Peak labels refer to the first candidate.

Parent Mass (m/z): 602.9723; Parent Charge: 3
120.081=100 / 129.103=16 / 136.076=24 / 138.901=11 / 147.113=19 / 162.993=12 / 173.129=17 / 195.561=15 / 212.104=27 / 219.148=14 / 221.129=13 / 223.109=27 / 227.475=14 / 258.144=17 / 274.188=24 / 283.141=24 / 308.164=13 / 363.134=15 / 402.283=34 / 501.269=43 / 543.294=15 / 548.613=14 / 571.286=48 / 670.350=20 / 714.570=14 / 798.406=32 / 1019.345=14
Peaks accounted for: 147.11: y1, 501.27: y4, 571.29: b5, 670.35: b6, 798.41: b7, 129.10: y1-18, 258.14: y2-17, 120.08: immonium F
Best hit: DREGIVQVFFDPEQK
Reliability: 0.90
Modified residues: none
Chemical formula: C81H123N21O26
Precursor mass error: +0.1 ppm
Intensity explained: 46%
Bond coverage: 5 of 14
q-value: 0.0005
Protein's organism: Proteus mirabilis
Precursor neutral mass: 1805.895 Da
Order not fixed by the main ion series: D1-I5, V8-D11, P12-Q14

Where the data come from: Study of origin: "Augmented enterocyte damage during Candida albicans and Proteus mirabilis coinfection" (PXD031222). Species listed for the study: Candida albicans and Proteus mirabilis HI4320. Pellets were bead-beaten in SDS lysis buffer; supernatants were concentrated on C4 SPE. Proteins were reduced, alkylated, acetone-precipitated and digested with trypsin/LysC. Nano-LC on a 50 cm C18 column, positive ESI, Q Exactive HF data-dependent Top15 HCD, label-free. Experimental condition: strain: HI4320; medium: KBM cell culture medium; treatment: none (unconditioned medium); time: 5 h. Proteolysis: trypsin. Which instrument? Q Exactive HF.